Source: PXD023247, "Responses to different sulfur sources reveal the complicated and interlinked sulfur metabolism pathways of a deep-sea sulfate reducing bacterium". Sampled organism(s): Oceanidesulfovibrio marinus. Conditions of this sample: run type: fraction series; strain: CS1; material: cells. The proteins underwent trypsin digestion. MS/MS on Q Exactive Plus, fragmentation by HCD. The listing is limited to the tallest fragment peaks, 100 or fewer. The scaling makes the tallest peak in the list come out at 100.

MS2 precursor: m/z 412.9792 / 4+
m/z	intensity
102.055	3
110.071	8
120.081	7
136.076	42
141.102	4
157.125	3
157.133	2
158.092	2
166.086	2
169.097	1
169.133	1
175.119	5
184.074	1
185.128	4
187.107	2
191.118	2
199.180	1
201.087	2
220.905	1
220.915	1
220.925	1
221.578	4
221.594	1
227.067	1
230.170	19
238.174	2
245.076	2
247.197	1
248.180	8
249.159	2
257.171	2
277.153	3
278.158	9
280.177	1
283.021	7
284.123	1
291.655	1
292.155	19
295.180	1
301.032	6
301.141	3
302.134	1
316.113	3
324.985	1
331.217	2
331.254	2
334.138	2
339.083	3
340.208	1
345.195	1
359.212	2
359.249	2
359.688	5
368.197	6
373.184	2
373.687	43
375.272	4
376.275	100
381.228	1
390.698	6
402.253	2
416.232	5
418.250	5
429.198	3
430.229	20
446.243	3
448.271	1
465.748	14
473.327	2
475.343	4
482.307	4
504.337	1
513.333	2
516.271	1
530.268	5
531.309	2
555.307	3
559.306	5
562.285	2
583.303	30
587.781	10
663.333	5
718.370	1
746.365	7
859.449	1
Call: [TMT6plex]-ESHYLAEDVK[TMT6plex]
Confidence: very strong, 99%
Competing matches: none
Mods: a TMT 6/10/11-plex tag on the N-terminus and a TMT 6/10/11-plex tag on K10
Explained intensity: 71%
Bond coverage: 9 of 9
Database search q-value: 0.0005
Ion assignments: 376.275: y1, 373.687: b4^2+, 136.076: immonium Y, 583.303: b3, 430.229: b5^2+, 292.155: b3^2+, 230.170: whole tag, 465.748: b6^2+, 587.781: b8^2+, 110.071: immonium H, 746.365: b4, 418.250: a2, 530.268: b7^2+, 475.343: y2, 185.128: LA internal, 316.113: AED internal, 102.055: immonium E, 277.153: YL internal, 446.243: b2, 429.198: LAED internal, 555.307: a3, 249.159: YL-CO internal, 331.217: a1, 157.133: LA-CO internal, 359.249: y1-NH3, 359.212: b1, 201.087: AE internal, 245.076: ED internal, 238.174: y2^2+, 859.449: b5, 227.067: ED-H2O internal, 718.370: a4